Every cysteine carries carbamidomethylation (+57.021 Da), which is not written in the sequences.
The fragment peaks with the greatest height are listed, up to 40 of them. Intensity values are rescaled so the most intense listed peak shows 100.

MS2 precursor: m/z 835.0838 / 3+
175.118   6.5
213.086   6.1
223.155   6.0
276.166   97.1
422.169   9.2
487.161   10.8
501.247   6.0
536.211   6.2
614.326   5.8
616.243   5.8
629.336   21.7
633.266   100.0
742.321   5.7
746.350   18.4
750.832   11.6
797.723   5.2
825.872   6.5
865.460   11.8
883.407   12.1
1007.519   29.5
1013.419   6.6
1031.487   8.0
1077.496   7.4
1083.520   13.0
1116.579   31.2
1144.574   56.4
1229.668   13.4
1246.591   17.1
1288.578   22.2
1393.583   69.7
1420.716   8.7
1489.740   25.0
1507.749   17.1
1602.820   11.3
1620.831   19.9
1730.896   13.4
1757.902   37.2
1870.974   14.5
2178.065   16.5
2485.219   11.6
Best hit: LPDERGPLEHLYSLHIPNCDK
Probability: 0.99
Mods: only the fixed ones
Formula: C110H171N31O34S
Theoretical neutral mass: 2502.2325 Da
Precursor error: -1.2 ppm
Explained intensity: 62%
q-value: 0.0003
Protein match: Insulin-like growth factor-binding protein 2 (IGFBP2, P18065)
Precursor neutral mass: 2502.230 Da
Residues the ladder does not order: L1-D3, E4-E9, C19-K21
Fragment assignments: 213.086 int. PD, 422.169 y_3, 487.161 int. PNCD, 501.247 int. HLYS, 536.211 y_4, 616.243 y_5-NH3, 629.336 b_11++, 633.266 y_5, 746.350 y_6, 883.407 y_7, 1007.519 b_9, 1083.520 y_9, 1116.579 a_10, 1144.574 b_10, 1246.591 y_10, 1420.716 b_12, 1489.740 b_13-H2O, 1507.749 b_13, 1602.820 b_14-H2O, 1620.831 b_14, 1757.902 b_15, 1870.974 b_16, 2178.065 y_18

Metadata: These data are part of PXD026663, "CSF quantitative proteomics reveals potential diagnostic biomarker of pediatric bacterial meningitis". Origin (species): Homo sapiens. Conditions of this sample: material: cerebrospinal fluid. The digest was prepared with trypsin. Recorded on Q Exactive. The software merged each recognised isotope cluster into one peak at charge 1.